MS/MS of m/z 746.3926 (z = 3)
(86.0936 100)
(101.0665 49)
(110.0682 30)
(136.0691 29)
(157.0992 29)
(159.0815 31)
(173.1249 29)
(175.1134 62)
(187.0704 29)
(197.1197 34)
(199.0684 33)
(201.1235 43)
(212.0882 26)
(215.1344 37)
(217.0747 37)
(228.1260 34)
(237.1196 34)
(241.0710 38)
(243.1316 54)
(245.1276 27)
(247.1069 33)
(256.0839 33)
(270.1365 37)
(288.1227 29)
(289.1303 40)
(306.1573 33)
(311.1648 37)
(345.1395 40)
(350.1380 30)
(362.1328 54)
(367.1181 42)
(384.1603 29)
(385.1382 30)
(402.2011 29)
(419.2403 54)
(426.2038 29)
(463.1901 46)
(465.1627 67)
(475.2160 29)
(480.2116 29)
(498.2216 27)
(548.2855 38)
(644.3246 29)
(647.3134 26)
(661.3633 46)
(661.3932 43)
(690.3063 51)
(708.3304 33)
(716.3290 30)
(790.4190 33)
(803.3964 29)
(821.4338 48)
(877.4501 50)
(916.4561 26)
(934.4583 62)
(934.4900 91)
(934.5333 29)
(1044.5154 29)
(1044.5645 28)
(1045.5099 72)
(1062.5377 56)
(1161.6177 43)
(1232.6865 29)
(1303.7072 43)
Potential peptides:
  VGATDYTILAAVQGSELELMR | 99%
Modified residues: none; Theoretical neutral mass: 2236.1409 Da; Mass error: +6.7 ppm; Matched intensity: 40%; Backbone bonds with an ion: 11 of 20; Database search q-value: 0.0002; Order not fixed by the main ion series: V1-G2, A3-T7, A10-V12, M20-R21
Identified fragments:
Imm-L/I 86.0936
b9+ 934.4900
y9-NH3+ 1045.5099
y8+ 934.4583
y9+ 1062.5377
y3+ 419.2403
b7-H2O+ 690.3063
y7+ 877.4501
y5+ 661.3633
b13+ 1303.7072
int(GATD) 345.1395
y2-NH3+ 289.1303
y4+ 548.2855
y2+ 306.1573
b7+ 708.3304
y6+ 790.4190
b2+ 157.0992
int(ATD) 288.1227
b5-H2O+ 426.2038
b8-H2O+ 803.3964
y9-H2O+ 1044.5154
y8-H2O+ 916.4561

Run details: Material from Klebsiella pneumoniae was analysed. Conditions of this sample: extract: phosphopeptide enrichment. Peptides were generated by digestion with trypsin. The experiment used TripleTOF 5600 as its mass spectrometer.